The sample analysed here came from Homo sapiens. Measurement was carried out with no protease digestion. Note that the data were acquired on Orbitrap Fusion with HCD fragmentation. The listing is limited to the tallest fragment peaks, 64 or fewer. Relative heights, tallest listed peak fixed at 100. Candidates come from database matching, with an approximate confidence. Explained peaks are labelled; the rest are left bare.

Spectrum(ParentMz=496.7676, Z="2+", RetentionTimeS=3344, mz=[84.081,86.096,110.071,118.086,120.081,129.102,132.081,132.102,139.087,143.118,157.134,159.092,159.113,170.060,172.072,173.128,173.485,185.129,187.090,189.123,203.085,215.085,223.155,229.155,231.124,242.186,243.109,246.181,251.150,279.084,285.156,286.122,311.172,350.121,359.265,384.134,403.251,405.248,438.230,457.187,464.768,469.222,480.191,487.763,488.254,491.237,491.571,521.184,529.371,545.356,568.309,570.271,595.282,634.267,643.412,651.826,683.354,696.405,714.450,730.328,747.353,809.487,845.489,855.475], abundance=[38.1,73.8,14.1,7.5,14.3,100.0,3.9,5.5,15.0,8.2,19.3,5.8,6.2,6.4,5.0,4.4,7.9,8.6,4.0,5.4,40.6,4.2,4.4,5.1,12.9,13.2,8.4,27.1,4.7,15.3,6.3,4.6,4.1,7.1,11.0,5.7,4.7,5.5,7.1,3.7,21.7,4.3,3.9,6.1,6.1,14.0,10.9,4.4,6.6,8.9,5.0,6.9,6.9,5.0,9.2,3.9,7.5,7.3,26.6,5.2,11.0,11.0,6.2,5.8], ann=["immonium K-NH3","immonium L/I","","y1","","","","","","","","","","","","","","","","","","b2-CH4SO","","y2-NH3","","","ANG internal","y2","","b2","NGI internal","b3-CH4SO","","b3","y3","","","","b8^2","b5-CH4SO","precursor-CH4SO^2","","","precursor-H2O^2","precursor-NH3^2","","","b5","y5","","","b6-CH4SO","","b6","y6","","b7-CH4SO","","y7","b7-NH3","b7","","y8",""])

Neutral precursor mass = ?
Subtract 1.00728 from the m/z and multiply the result by 2: 991.521 Da.

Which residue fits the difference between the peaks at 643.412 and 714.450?
The two peaks differ by 71.038; this matches alanine (A), residue mass 71.037.

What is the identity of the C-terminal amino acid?
Valine, i.e. V.

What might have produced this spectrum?
M(ox)MANGILKV
Conf.: fairly high, 90%
Alternatives: MM(ox)ANGILKV, very low, 5%